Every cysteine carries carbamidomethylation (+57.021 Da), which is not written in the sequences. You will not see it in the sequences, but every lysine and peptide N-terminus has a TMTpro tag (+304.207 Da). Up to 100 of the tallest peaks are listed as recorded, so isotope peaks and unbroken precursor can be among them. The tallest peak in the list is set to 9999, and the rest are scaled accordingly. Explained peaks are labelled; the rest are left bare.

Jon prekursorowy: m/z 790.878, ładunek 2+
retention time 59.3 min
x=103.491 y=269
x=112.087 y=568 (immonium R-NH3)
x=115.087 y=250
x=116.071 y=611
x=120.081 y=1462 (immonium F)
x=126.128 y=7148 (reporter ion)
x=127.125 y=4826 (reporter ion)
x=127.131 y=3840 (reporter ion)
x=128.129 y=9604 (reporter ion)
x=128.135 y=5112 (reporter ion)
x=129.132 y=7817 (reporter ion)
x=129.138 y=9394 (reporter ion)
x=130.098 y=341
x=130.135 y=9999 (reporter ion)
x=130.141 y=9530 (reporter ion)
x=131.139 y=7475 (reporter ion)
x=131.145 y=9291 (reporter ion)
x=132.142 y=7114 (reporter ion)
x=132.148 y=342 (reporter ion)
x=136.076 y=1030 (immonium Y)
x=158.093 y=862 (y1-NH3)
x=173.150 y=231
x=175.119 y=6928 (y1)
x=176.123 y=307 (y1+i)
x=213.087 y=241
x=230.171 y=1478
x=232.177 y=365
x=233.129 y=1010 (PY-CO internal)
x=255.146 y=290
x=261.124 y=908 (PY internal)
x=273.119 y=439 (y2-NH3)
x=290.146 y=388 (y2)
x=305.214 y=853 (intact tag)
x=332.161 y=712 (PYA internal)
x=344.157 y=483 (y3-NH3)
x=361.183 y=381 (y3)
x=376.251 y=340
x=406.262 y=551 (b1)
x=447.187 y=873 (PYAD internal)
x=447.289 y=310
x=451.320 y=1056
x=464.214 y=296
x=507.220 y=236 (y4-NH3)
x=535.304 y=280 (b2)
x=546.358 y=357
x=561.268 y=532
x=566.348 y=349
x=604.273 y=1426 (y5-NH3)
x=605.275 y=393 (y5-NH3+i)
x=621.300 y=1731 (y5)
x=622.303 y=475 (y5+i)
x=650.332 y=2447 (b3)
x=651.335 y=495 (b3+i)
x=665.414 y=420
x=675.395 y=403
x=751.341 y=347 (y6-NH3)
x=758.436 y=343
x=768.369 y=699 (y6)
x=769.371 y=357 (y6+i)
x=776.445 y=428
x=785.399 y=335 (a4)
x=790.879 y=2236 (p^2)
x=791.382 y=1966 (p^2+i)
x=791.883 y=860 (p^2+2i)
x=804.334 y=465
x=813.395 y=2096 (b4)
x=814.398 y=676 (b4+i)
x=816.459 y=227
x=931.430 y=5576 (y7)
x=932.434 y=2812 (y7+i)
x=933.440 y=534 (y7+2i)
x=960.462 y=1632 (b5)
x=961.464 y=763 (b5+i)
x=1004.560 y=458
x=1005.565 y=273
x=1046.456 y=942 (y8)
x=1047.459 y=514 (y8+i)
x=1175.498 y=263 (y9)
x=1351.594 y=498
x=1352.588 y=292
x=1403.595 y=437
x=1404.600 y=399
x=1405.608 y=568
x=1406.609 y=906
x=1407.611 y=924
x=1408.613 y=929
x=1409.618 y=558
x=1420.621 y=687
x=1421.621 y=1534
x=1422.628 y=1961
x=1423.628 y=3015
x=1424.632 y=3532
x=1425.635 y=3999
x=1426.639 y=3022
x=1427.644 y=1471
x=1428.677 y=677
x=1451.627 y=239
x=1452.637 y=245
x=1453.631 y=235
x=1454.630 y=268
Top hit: TEDYFPYADR (prob. 99%)
Share of listed intensity explained: 79% | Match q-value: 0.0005 | Order not shown by the fragments: P6-Y7

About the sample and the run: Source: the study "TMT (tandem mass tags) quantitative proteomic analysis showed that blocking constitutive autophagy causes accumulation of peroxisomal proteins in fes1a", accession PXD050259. This sample is of Arabidopsis thaliana origin. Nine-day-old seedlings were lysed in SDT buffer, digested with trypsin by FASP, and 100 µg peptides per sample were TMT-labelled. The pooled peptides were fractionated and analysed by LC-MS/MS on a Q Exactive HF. Sample conditions: material: seedlings; medium: MS solid medium. The digest was prepared with trypsin. Acquisition details: instrument Q Exactive HF, fragmentation HCD.